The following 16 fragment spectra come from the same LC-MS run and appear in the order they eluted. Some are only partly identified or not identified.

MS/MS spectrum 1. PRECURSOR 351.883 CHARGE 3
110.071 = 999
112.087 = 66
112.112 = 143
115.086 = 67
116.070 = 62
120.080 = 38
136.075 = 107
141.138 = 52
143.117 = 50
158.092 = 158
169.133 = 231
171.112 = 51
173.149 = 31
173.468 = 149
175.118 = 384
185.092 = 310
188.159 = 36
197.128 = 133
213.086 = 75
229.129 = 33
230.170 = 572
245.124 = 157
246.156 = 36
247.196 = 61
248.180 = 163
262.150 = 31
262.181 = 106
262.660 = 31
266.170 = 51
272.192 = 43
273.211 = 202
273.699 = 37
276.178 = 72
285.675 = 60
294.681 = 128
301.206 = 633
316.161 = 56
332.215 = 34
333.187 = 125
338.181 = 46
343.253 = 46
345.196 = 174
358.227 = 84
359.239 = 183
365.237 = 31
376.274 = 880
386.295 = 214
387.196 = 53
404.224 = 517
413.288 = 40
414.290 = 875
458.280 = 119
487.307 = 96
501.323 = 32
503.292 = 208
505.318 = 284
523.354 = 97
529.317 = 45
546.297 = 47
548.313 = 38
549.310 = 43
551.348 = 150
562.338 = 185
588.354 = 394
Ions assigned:
110.071	imm H
112.087	imm R-17
143.117	int(VA-28)
158.092	y1-17
171.112	int(VA)
175.118	y1
230.170	tag ion
245.124	y2-17
262.150	y2
273.211	a1
276.178	b3^2
301.206	b1
316.161	y3-17
333.187	y3
386.295	a2
387.196	y4-17
404.224	y4
414.290	b2
503.292	y5
523.354	a3
551.348	b3
Proposed peptide: (+229.16)-ALHVAASR
Confidence in the match: 0.98
Alternatives: none
Mods: a TMT 6/10/11-plex tag on the N-terminus
Organism: Chaetomium thermophilum

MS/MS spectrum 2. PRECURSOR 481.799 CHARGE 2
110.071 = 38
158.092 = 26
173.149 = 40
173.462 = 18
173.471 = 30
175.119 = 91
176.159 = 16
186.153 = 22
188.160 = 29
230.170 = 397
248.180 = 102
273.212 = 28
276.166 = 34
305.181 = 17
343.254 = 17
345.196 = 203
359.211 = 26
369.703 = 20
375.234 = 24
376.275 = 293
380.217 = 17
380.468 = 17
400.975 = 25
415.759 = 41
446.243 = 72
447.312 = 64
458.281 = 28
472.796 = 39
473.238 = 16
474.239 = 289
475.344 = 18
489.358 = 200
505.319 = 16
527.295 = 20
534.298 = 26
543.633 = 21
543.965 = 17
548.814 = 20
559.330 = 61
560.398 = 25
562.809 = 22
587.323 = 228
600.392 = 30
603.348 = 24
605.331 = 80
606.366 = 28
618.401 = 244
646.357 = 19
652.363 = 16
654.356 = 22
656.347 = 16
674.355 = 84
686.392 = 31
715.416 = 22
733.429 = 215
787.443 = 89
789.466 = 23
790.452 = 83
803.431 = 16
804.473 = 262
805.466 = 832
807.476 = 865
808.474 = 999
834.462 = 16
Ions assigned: none
Proposed peptide: none found

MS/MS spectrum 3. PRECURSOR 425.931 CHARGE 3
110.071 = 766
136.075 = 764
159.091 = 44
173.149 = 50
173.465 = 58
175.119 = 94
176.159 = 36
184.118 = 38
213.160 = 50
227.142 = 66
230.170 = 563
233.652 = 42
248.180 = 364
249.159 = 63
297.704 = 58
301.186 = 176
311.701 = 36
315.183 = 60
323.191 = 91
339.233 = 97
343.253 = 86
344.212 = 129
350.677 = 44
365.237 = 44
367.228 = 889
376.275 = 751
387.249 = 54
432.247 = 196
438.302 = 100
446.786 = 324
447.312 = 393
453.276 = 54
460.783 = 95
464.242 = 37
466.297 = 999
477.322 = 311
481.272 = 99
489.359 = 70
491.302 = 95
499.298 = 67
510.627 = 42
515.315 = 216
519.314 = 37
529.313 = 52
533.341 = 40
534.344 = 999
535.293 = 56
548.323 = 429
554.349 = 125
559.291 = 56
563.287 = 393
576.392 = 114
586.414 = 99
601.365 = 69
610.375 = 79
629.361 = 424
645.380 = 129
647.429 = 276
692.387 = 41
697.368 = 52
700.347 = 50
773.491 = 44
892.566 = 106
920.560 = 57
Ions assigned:
110.071	imm H
136.075	imm Y
184.118	b1^2
230.170	tag ion
233.652	b2^2
315.183	b3^2
339.233	a1
367.228	b1
376.275	y1
438.302	a2
447.312	y2
466.297	b2
534.344	y3
601.365	a3
629.361	b3
647.429	y4
Proposed peptide: (+229.16)-HVYLSAK(+229.16)
Confidence in the match: 0.80
Alternatives: none

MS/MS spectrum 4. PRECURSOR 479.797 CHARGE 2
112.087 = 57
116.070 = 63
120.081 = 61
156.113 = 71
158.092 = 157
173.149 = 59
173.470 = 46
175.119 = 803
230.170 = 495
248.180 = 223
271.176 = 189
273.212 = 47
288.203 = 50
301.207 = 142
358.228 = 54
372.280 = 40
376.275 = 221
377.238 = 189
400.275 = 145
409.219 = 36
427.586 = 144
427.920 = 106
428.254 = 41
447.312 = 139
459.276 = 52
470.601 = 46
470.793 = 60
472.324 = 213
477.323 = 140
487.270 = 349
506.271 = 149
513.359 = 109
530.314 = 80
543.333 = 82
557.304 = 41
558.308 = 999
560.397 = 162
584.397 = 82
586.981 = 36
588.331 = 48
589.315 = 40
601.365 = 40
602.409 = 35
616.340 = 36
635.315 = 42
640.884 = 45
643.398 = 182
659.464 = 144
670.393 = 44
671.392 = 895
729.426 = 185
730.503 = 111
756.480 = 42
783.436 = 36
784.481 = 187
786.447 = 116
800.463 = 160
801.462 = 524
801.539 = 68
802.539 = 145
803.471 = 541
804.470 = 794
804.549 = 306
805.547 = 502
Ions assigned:
112.087	imm R-17
158.092	y1-17
175.119	y1
230.170	tag ion
271.176	y2-17
288.203	y2
358.228	b2
459.276	a3
470.793	prec-18^2
472.324	y4
487.270	b3
530.314	a4
558.308	b4
601.365	y5
643.398	a5
671.392	b5
756.480	a6
784.481	b6
Proposed peptide: (+229.16)-GAEAILR
Confidence in the match: 0.50
Alternatives: none

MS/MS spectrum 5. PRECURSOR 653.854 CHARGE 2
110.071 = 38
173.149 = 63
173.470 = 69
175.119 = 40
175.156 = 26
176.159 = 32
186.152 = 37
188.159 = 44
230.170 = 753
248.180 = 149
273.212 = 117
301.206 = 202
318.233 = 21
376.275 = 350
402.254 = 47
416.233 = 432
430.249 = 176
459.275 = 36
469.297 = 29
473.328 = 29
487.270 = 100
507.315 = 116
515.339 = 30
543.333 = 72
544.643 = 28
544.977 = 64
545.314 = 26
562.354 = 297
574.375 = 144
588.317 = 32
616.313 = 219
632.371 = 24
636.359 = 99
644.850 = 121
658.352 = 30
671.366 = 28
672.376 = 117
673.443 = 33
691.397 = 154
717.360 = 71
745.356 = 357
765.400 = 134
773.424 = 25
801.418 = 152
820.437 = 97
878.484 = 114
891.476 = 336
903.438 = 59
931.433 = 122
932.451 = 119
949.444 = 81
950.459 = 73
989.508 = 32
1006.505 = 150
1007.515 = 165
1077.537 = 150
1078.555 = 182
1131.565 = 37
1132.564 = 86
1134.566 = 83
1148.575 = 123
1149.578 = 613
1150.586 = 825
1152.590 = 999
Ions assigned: none
Proposed peptide: not identified

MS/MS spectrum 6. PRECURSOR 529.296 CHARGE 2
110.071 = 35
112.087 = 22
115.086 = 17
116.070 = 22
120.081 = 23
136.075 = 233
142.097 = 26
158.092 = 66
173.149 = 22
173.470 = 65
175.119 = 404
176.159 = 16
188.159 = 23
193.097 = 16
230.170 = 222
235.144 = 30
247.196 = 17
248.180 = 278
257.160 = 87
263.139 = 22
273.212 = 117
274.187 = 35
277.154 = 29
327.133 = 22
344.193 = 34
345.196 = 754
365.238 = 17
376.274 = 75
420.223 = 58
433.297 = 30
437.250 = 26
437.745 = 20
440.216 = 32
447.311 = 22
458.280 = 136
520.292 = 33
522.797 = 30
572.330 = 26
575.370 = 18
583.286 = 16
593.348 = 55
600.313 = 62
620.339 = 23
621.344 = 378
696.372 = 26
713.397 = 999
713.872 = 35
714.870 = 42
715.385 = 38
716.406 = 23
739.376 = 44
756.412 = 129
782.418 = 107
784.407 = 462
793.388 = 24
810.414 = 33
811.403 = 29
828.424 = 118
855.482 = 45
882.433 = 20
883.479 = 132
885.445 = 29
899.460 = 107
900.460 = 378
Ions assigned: none
Proposed peptide: unidentified

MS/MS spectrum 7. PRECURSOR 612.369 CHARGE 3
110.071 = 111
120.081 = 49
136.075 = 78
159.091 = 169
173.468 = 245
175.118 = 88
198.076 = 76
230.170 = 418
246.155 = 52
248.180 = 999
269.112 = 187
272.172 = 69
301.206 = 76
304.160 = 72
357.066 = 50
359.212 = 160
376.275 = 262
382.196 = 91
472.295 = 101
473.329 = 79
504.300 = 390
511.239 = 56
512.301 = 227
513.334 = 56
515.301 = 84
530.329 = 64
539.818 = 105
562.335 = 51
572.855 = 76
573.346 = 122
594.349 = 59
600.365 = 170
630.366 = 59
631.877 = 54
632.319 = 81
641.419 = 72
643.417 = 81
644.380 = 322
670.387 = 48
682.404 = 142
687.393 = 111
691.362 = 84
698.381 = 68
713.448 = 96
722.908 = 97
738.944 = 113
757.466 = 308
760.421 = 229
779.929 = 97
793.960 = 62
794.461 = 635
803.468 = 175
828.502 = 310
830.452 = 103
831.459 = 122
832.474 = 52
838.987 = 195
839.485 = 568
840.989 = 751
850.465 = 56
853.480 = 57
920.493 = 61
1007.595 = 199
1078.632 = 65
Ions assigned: none
Proposed peptide: no confident match

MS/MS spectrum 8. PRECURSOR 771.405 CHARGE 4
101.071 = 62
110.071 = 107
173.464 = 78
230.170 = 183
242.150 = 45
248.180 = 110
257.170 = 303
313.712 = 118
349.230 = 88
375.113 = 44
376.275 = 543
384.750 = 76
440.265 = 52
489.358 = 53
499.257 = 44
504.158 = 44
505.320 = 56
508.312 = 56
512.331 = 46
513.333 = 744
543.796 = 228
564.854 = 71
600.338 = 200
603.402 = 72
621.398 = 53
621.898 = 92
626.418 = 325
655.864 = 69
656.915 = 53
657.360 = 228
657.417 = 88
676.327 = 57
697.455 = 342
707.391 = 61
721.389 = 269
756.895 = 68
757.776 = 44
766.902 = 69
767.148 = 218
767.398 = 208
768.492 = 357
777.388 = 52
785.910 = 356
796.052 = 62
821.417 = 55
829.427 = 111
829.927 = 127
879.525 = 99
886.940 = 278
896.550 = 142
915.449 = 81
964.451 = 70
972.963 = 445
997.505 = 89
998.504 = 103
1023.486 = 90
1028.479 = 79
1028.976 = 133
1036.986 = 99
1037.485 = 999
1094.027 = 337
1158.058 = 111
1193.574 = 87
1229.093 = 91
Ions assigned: none
Proposed peptide: unknown

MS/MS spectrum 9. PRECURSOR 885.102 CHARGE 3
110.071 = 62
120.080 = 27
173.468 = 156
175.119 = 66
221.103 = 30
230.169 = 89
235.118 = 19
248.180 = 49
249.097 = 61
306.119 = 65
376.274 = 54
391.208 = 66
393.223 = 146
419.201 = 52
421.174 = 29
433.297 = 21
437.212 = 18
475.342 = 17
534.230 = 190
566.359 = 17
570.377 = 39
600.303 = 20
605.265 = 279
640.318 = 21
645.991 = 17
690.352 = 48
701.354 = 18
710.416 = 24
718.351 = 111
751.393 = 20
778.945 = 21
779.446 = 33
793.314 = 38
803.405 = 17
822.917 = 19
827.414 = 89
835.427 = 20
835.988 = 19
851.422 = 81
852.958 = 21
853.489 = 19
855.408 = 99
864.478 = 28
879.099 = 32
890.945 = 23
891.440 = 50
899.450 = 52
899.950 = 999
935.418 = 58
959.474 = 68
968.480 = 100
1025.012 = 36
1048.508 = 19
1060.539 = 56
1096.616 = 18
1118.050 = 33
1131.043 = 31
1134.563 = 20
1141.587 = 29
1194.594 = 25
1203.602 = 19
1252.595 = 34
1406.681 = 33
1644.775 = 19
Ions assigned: none
Proposed peptide: no reliable match

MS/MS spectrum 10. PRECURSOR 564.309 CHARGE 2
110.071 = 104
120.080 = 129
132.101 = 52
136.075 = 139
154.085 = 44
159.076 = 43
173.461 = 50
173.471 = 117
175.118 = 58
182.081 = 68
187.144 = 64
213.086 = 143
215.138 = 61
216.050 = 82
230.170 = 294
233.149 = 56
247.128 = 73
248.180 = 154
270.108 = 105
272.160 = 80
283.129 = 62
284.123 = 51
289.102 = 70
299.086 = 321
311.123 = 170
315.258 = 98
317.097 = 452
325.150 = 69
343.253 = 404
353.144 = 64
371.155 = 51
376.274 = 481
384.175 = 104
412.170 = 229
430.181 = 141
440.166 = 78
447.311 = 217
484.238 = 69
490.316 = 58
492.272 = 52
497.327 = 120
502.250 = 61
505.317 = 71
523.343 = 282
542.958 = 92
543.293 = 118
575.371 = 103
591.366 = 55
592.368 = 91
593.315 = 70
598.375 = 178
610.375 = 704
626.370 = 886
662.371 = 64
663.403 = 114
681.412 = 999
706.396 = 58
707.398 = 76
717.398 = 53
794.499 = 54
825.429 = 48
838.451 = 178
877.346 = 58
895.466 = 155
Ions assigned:
132.101	y1
215.138	y2-18
230.170	tag ion
233.149	y2
270.108	int(PDG)
272.160	y3-18
284.123	int(PGE)
315.258	a1
343.253	b1
371.155	int(PDGT)
484.238	y5-18
497.327	b3
502.250	y5
598.375	a4
626.370	b4
838.451	b6
895.466	b7
Proposed peptide: (+229.16)-LPGEPDGTL
Confidence in the match: 0.85
Alternatives: none
Mods: a TMT 6/10/11-plex tag on the N-terminus
Organism: Chaetomium thermophilum

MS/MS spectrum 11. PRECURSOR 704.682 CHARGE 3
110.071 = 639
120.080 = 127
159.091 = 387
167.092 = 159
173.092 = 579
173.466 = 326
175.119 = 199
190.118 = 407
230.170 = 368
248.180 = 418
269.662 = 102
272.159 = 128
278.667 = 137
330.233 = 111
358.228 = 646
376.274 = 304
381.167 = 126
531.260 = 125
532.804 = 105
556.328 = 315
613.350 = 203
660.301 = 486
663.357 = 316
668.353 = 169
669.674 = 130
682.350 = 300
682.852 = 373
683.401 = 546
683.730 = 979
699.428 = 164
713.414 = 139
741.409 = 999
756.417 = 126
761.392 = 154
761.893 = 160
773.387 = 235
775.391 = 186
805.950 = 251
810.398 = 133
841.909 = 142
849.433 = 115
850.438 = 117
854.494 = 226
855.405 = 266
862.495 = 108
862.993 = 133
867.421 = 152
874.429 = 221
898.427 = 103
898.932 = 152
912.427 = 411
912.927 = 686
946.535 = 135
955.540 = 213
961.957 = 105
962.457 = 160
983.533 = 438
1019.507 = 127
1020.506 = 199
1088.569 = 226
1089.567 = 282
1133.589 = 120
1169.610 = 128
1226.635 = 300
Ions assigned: none
Proposed peptide: unassigned

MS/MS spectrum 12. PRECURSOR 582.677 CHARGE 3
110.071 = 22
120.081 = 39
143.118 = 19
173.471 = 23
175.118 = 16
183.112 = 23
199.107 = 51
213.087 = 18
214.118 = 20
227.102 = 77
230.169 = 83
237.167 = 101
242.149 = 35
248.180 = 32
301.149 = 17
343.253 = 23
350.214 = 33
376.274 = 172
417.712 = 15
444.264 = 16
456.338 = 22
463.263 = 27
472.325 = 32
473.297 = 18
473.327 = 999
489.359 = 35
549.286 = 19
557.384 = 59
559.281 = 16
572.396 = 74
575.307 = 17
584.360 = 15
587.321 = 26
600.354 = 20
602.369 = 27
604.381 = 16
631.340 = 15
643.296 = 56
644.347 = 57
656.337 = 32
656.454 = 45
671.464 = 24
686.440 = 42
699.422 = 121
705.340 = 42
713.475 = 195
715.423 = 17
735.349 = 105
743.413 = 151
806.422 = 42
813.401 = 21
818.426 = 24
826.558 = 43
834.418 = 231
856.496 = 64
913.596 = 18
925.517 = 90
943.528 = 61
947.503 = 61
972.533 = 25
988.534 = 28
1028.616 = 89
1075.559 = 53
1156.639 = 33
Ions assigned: none
Proposed peptide: no reliable match

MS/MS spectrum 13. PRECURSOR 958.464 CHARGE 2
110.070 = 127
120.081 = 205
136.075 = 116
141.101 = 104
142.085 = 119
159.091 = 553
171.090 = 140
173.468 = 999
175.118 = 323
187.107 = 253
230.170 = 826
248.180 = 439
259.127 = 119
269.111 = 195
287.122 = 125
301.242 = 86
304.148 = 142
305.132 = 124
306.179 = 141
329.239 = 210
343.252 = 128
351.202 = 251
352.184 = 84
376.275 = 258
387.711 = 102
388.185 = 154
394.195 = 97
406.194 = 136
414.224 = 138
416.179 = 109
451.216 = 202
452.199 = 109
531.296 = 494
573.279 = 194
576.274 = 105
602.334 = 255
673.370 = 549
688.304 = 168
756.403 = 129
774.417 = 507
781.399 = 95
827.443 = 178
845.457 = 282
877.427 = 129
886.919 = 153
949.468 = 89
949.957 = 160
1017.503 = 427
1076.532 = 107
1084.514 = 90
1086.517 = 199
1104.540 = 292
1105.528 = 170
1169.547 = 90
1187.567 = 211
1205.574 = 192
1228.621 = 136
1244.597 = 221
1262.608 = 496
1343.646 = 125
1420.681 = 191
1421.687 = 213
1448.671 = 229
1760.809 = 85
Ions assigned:
159.091	imm W
175.118	y1
230.170	tag ion
573.279	b4
688.304	b5
949.468	prec-18^2
949.957	prec-17^2
1228.621	y11
1343.646	y12
Proposed peptide: (+229.16)-GGNDDEGPLTWAEAVR
Confidence in the match: 0.50
Alternatives: none

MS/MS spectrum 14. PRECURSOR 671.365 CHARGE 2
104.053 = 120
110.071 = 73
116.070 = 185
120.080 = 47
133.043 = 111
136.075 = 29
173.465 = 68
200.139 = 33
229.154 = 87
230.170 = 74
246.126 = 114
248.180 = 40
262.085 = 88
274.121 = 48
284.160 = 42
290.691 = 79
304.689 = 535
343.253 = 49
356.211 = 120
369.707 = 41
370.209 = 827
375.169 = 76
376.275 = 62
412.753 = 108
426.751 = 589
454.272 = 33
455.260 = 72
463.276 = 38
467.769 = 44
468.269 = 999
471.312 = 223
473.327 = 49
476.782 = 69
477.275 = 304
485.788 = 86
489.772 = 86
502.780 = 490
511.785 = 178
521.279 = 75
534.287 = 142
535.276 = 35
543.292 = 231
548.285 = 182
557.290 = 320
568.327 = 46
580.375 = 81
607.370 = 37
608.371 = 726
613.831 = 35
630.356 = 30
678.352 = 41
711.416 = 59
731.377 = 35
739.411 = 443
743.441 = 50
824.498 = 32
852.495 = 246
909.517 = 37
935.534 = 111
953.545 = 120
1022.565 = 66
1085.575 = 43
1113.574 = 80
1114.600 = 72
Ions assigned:
104.053	imm M
110.071	imm H
116.070	y1
133.043	imm C(cam)
229.154	y2
230.170	tag ion
246.126	int(C(+57.02)L-28)
262.085	int(TC(+57.02))
274.121	int(C(+57.02)L)
343.253	b1
370.209	b4^2
375.169	int(LTC(+57.02))
426.751	b5^2
468.269	b6-18^2
471.312	b2
477.275	b6^2
548.285	b7-18^2
557.290	b7^2
580.375	a3
608.371	b3
613.831	b8^2
711.416	a4
739.411	b4
824.498	a5
852.495	b5
935.534	b6-18
953.545	b6
1085.575	a7
1113.574	b7
Proposed peptide: (+229.16)-LQHMLTC(+57.02)LP
Confidence in the match: 0.95
Alternatives: none
Mods: a TMT 6/10/11-plex tag on the N-terminus and carbamidomethylation on C7
Organism: Chaetomium thermophilum

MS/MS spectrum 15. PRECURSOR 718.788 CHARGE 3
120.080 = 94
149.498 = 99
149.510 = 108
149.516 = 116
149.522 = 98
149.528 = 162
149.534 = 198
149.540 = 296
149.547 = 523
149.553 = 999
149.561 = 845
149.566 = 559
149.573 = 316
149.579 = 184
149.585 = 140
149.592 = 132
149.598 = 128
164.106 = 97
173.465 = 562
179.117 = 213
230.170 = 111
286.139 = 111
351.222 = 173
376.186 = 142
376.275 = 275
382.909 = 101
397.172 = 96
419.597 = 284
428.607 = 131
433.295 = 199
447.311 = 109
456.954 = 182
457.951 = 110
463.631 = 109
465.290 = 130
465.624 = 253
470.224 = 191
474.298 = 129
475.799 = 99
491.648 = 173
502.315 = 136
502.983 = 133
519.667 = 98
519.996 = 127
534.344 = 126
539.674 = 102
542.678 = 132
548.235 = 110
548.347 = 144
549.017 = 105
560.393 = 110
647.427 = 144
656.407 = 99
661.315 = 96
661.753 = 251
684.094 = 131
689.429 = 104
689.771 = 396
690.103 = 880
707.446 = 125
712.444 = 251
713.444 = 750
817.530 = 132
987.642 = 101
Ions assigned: none
Proposed peptide: no reliable match

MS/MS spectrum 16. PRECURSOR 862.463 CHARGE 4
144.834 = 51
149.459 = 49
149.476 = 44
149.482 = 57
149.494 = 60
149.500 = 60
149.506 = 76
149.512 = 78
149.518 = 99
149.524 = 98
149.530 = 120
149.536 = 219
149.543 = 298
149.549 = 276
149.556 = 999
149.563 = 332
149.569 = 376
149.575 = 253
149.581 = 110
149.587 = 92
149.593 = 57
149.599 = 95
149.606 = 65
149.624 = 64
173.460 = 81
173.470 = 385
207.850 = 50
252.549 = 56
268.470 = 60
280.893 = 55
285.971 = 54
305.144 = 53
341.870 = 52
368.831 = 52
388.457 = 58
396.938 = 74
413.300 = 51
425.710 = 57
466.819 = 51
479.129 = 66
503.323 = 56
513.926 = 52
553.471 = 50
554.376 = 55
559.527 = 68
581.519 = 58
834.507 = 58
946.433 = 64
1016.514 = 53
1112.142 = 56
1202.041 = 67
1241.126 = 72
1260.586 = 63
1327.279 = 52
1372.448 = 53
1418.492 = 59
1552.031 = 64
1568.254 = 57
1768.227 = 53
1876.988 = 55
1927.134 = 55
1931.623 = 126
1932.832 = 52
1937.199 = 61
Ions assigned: none
Proposed peptide: unknown

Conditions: Material from Thermochaetoides thermophila was analysed. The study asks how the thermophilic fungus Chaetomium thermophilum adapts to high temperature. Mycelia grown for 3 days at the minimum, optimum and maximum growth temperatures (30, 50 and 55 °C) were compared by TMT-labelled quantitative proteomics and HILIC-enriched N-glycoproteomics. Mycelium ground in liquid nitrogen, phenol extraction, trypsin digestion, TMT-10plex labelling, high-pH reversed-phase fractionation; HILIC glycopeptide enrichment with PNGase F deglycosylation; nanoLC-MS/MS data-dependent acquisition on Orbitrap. Digestion of the proteins employed trypsin. Tandem mass spectra were obtained on Q Exactive Plus by means of HCD fragmentation.